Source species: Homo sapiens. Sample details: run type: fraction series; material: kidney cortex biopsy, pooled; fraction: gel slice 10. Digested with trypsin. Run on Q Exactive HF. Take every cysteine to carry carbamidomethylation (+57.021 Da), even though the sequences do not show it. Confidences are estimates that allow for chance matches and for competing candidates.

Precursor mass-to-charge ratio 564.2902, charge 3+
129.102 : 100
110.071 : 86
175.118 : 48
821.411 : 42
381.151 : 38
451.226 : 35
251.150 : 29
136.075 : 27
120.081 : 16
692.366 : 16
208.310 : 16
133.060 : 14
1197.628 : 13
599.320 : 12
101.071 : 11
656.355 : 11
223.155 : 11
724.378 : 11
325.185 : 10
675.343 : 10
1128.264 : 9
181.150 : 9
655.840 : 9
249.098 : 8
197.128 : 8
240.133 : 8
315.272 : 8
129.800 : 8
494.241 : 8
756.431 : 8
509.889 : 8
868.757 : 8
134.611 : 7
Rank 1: DQHLFTKEQLFER, probability 99%
Modified residues: none | Precursor mass error: +0.8 ppm | Matched intensity: 58% | Precursor neutral mass: 1689.849 Da | Residues whose order the peaks leave open: D1-Q2, F5-K7, Q9-L10, F11-E12
Explained peaks: {"175.118": "y1", "451.226": "y3", "692.366": "y5", "821.411": "y6", "1197.628": "y9", "599.320": "y9^2", "724.378": "y11^2", "381.151": "b3", "494.241": "b4", "675.343": "y5-NH3", "223.155": "internal-HL-CO", "251.150": "internal-HL", "101.071": "Imm-Q", "110.071": "Imm-H", "120.081": "Imm-F"}